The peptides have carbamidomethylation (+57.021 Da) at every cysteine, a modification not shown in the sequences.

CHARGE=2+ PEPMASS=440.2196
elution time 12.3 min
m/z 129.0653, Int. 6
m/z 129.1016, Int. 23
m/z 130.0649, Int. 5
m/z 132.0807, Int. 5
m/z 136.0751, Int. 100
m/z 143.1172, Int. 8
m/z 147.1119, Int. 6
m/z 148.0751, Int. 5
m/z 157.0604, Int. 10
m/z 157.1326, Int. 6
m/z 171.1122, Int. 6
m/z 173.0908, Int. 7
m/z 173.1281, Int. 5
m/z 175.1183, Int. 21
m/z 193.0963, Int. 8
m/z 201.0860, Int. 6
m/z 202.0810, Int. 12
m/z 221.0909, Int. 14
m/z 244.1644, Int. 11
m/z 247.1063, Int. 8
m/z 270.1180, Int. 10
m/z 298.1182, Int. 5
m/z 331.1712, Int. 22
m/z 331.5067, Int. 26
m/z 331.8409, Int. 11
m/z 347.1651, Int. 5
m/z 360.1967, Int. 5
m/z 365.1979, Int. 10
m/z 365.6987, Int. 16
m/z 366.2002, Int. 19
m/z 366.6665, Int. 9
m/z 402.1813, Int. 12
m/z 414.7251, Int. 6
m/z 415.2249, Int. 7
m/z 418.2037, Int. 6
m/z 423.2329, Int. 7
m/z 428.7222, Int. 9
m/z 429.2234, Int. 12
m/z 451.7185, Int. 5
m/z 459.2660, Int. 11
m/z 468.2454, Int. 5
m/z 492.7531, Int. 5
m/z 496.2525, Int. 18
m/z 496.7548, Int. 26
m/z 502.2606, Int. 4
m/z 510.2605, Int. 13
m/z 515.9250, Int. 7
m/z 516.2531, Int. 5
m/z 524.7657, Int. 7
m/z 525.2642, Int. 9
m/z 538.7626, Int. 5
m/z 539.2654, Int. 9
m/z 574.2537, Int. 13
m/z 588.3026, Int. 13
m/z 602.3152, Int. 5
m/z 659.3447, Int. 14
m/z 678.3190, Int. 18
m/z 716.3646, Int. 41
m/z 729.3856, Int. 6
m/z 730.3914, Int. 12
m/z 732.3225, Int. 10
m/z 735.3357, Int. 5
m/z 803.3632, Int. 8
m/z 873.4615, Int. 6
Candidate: YGAEVNAR
Confidence: 99%
PTMs: none
Calculated mass: 878.4246 Da
Mass error: +0.0 ppm
Backbone bonds with an ion: 6 of 7
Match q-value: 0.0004
Source protein: Tonsoku-like protein (tnsl-1, Q21117)
Protein positions: 571-578
Measured neutral mass: 878.425 Da
Residues the ladder does not order: N6-A7
Fragment matches: imm Y 136.0751 | y1 175.1183 | a2 193.0963 | b2 221.0909 | y3 360.1967 | y4 459.2660 | y5 588.3026 | y6 659.3447 | y7 716.3646

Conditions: organism=Caenorhabditis elegans. Sample details: material: embryos; treatment: heat stress (26 °C); extract: GFP-Trap immunoprecipitation. For digestion, trypsin was used. The fragmentation method was HCD, and the measurements were made on Orbitrap Exploris 480.